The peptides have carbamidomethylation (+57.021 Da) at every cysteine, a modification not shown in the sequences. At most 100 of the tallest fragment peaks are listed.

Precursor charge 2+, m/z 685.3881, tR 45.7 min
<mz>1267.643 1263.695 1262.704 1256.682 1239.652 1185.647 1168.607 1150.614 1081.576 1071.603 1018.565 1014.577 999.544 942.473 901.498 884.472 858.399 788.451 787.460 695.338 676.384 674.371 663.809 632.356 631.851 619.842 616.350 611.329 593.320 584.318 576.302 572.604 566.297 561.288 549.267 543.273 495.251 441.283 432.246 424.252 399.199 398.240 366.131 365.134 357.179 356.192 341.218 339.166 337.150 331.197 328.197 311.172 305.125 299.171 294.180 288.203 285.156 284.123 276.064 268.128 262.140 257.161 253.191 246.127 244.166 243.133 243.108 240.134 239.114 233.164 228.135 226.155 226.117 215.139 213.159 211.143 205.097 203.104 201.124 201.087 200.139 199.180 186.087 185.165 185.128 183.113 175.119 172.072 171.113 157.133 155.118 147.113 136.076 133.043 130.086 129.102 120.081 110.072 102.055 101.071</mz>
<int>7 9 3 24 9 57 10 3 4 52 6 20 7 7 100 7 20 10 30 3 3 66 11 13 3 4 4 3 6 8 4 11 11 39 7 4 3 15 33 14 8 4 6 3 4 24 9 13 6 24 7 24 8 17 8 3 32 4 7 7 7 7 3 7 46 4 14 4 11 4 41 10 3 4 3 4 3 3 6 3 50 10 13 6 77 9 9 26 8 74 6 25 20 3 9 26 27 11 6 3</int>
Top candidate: IANGLNLLETSPK (99%)
PTMs: none; Matched intensity: 70%; Cleavages seen: 12 of 12; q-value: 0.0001; Source protein: Acidic leucine-rich nuclear phosphoprotein 32 family member A (PSYICH_LOCUS9993, A0A9P0CW94)
Peaks accounted for:
102.055  Imm-E
129.102  y1-H2O
130.086  y1-NH3
147.113  y1
157.133  a2
171.113  internal GL
172.072  internal NG
185.128  b2
186.087  internal AN
200.139  internal LN-CO
215.139  internal LE-CO
226.155  y2-H2O
228.135  internal LN
243.108  internal ANG
243.133  internal LE
244.166  y2
285.156  internal NGL
299.171  b3
328.197  a4
331.197  y3
339.166  b4-NH3
341.218  internal LNL
356.192  b4
398.240  internal GLNL
399.199  internal NGLN
432.246  y4
543.273  y5-H2O
561.288  y5
566.297  b6-NH3
584.318  y11-H2O^2+
619.842  y12-H2O^2+
674.371  y6
676.384  precursor-H2O^2+
787.460  y7
884.472  y8-NH3
901.498  y8
1014.577  y9
1071.603  y10
1185.647  y11
1239.652  y12-NH3
1256.682  y12

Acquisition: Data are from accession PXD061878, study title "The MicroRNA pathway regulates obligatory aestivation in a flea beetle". The sample originates from Psylliodes chrysocephalus. Experimental condition: material: whole body, adult females (pool of 4). The digest was prepared with trypsin. Fragmentation: HCD; instrument: Q Exactive.